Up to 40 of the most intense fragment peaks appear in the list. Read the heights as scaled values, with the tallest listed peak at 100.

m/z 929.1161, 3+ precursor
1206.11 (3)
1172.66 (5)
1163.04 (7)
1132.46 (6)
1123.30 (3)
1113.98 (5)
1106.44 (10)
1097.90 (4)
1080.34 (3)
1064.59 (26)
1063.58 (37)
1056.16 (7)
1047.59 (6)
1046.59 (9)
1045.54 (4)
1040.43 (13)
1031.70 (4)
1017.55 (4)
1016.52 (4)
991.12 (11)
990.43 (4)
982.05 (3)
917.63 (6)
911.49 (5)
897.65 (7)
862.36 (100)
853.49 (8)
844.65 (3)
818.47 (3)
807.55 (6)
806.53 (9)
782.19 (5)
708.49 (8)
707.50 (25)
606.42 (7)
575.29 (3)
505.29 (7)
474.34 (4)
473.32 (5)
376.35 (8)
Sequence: NAEFLTC[+57.0215]NIPTSNASNNMVTTEK[+229.1629], probability 90%
PTMs: carbamidomethylation on C7 and a TMT 6/10/11-plex tag on K23
Elemental formula: C113[13C]4H190N31[15N]O42S2
Monoisotopic mass: 2784.3261 Da
Error: +0.1 ppm
Protein match: Double-stranded RNA-specific adenosine deaminase (ADAR, P55265)
Order not shown by the fragments: N1-L5, T6-I9, P10-M18
Labelled peaks:
376.35,y_1
505.29,y_2
575.29,b_5
606.42,y_3
707.50,y_4
708.49,y_4 iso1
806.53,y_5
807.55,y_5 iso1
818.47,b_7-H2O
862.36,y_14^2+
990.43,b_18^2+
1040.43,b_19^2+
1045.54,b_9-H2O
1046.59,y_17-H2O^2+ or b_9-NH3
1063.58,b_9
1064.59,b_9 iso1
1106.44,y_18^2+

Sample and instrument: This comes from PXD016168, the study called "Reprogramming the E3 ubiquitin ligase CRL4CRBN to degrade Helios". Source organism: Homo sapiens. Enzyme used for proteolysis: trypsin. Acquisition details: instrument Orbitrap Fusion Lumos, fragmentation CID. Fragments were measured at unit resolution, so match them within 0.5 m/z.